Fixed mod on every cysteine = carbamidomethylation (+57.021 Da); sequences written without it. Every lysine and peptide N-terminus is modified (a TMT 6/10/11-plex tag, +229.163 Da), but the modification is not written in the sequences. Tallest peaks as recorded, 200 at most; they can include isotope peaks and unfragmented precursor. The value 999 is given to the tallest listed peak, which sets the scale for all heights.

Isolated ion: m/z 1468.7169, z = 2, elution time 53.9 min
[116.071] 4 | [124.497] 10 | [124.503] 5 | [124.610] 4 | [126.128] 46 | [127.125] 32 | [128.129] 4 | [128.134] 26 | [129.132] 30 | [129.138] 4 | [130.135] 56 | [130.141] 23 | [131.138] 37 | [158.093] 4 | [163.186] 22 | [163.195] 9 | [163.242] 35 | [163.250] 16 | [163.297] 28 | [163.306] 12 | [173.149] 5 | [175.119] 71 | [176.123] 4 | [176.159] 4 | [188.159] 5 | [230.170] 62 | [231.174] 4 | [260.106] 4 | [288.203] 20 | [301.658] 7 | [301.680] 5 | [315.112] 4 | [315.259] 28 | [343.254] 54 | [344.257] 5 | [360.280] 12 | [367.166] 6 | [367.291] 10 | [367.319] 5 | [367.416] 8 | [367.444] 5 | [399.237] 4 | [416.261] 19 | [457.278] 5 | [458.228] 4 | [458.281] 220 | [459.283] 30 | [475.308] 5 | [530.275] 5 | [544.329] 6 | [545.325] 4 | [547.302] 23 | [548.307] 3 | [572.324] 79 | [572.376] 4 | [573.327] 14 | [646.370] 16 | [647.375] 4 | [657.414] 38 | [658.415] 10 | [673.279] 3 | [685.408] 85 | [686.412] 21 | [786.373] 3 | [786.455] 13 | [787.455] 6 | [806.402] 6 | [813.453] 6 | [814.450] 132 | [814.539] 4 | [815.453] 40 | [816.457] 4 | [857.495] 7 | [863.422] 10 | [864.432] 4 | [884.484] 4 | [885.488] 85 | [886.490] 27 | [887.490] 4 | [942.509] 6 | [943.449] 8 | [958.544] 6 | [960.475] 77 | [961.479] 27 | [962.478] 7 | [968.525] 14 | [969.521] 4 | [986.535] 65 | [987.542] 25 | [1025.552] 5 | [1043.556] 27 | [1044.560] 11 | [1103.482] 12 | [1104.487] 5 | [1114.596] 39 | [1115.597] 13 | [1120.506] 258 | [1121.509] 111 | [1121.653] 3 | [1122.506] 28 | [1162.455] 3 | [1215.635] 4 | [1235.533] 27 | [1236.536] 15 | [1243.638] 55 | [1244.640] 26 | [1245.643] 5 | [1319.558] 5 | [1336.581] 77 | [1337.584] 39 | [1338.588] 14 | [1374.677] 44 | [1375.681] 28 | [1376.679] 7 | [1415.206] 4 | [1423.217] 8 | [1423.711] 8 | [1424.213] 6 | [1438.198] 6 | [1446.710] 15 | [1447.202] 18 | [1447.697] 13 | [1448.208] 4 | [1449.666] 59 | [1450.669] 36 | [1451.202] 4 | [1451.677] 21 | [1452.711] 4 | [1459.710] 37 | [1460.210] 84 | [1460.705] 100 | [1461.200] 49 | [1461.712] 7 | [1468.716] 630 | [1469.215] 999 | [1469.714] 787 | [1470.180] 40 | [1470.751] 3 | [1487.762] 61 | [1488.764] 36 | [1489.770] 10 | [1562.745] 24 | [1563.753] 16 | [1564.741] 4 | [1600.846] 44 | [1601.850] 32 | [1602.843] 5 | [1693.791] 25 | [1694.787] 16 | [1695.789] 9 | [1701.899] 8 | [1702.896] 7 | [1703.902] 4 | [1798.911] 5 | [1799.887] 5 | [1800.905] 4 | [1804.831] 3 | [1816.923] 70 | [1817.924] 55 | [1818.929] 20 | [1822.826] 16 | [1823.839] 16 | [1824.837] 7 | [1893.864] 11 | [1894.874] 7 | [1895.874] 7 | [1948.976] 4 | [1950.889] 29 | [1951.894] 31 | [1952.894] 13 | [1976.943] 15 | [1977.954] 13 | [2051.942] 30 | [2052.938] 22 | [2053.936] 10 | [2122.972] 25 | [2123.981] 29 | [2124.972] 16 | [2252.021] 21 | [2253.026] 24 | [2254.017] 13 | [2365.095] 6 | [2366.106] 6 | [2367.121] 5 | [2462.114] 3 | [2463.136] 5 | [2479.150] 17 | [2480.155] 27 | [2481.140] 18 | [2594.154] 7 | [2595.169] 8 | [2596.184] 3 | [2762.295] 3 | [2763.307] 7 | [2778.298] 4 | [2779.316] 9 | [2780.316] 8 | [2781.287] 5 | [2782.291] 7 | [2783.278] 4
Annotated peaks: 175.119 = y1 +R, 288.203 = y2 +I, 416.261 = y3 +Q, 547.302 = y4 +M, 646.370 = y5 +V, 806.402 = y6 +C, 863.422 = y7 +G, 960.475 = y8 +P, 1120.506 = y9 +C, 1235.533 = y10 +D, 1336.581 = y11 +T, 1449.666 = y12 +I, 1562.745 = y13 +I, 1693.791 = y14 +M, 1822.826 = y15 +E, 1893.864 = y16 +A, 1950.889 = y17 +G, 2051.942 = y18 +T, 2122.972 = y19 +A, 2252.021 = y20 +E, 2365.095 = y21 +I, 2479.150 = y22 +N, 2594.154 = y23 +D, 343.254 = b1 +L, 458.281 = b2 +D, 572.324 = b3 +N, 685.408 = b4 +I, 814.450 = b5 +E, 885.488 = b6 +A, 986.535 = b7 +T, 1043.556 = b8 +G, 1114.596 = b9 +A, 1243.638 = b10 +E, 1374.677 = b11 +M, 1487.762 = b12 +I, 1600.846 = b13 +I, 1701.899 = b14 +T, 1816.923 = b15 +D, 1976.943 = b16 +C, 2762.295 = b23, 158.093 = y1-17, 399.237 = y3-17, 530.275 = y4-17, 943.449 = y8-17, 1103.482 = y9-17, 1319.558 = y11-17, 1804.831 = y15-18, 2462.114 = y22-17, 968.525 = b7-18, 1025.552 = b8-18, 1798.911 = b15-18, 1799.887 = b15-17, 315.259 = a1, 544.329 = a3, 657.414 = a4, 786.455 = a5, 857.495 = a6, 958.544 = a7, 1215.635 = a10, 1459.710 = p-18^2, 1460.210 = p-17^2, 1468.716 = p^2, 260.106 = int. CV, 315.112 = int. CPG, 673.279 = int. PGCVMQ, 230.170 = intact tag, 126.128 = tag reporter, 127.125 = tag reporter, 128.129 = tag reporter, 128.134 = tag reporter, 129.132 = tag reporter, 129.138 = tag reporter, 130.135 = tag reporter, 130.141 = tag reporter, 131.138 = tag reporter, 176.123 = y1 iso1, 231.174 = intact tag iso1, 344.257 = b1 iso1, 459.283 = b2 iso1, 548.307 = y4 iso1, 573.327 = b3 iso1, 647.375 = y5 iso1, 658.415 = a4 iso1, 686.412 = b4 iso1, 787.455 = a5 iso1, 815.453 = b5 iso1, 816.457 = b5 iso2, 864.432 = y7 iso1, 886.490 = b6 iso1, 887.490 = b6 iso2, 961.479 = y8 iso1, 962.478 = y8 iso2, 969.521 = b7-18 iso1, 987.542 = b7 iso1, 1044.560 = b8 iso1, 1104.487 = y9-17 iso1, 1115.597 = b9 iso1, 1121.509 = y9 iso1, 1122.506 = y9 iso2, 1236.536 = y10 iso1, 1244.640 = b10 iso1, 1245.643 = b10 iso2, 1337.584 = y11 iso1, 1338.588 = y11 iso2, 1375.681 = b11 iso1, 1376.679 = b11 iso2, 1450.669 = y12 iso1, 1451.677 = y12 iso2, 1460.705 = p-17^2 iso1, 1461.200 = p-17^2 iso2, 1461.712 = p-17^2 iso3, 1469.215 = p^2 iso1, 1469.714 = p^2 iso2, 1488.764 = b12 iso1, 1489.770 = b12 iso2, 1563.753 = y13 iso1, 1601.850 = b13 iso1, 1602.843 = b13 iso2, 1694.787 = y14 iso1, 1695.789 = y14 iso2, 1702.896 = b14 iso1, 1703.902 = b14 iso2, 1800.905 = b15-17 iso1, 1817.924 = b15 iso1, 1818.929 = b15 iso2, 1823.839 = y15 iso1, 1824.837 = y15 iso2, 1894.874 = y16 iso1, 1895.874 = y16 iso2, 1951.894 = y17 iso1, 1952.894 = y17 iso2, 1977.954 = b16 iso1, 2052.938 = y18 iso1, 2053.936 = y18 iso2, 2123.981 = y19 iso1, 2124.972 = y19 iso2, 2253.026 = y20 iso1, 2254.017 = y20 iso2, 2366.106 = y21 iso1, 2367.121 = y21 iso2, 2463.136 = y22-17 iso1, 2480.155 = y22 iso1, 2481.140 = y22 iso2, 2595.169 = y23 iso1, 2596.184 = y23 iso2, 2763.307 = b23 iso1
First choice: LDNIEATGAEMIITDCPGCVMQIR (confidence 99%)
Mods: only the fixed ones
Chemical formula: C119[13C]4H207N32[15N]O41S4
Matched intensity: 93%
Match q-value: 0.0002
Residues whose order the peaks leave open: none

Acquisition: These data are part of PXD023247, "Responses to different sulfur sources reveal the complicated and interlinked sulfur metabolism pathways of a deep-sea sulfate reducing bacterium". Biological source: Oceanidesulfovibrio marinus. Sample details: run type: fraction series; strain: CS1; material: cells. Digestion was done with trypsin. Spectra were acquired by HCD fragmentation; the instrument was Q Exactive Plus.